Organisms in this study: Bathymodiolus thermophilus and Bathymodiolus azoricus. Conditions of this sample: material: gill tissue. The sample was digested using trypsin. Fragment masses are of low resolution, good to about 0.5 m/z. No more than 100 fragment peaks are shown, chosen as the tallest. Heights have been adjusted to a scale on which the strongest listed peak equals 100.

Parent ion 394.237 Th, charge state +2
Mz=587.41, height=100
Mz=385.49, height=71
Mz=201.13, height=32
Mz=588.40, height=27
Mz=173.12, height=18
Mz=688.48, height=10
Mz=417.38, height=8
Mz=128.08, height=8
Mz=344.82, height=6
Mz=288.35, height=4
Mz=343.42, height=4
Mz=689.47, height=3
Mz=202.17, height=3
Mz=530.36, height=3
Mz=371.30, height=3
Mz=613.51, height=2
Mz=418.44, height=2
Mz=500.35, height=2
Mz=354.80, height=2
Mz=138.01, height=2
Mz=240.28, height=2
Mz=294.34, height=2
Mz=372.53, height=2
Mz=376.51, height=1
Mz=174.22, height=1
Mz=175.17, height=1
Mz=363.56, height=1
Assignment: VTGLELR
Est. probability: 0.99
Lower-ranked matches: none close
Modifications: none
Elemental formula: C34H62N10O11
Calculated monoisotopic mass: 786.4600 Da
Share of listed intensity explained: 92%
Bond coverage: 6 of 6
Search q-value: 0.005
Order taken from the database: none
Peak annotations: 173.12: a2+ | 201.13: b2+ | 288.35: y2+ | 343.42: a4+ | 344.82: y6++ | 371.30: b4+ | 385.49: precursor-H2O++ | 417.38: y3+ | 418.44: y3+ iso1 | 500.35: b5+ | 530.36: y4+ | 587.41: y5+ | 588.40: y5+ iso1 | 613.51: b6+ | 688.48: y6+ | 689.47: y6+ iso1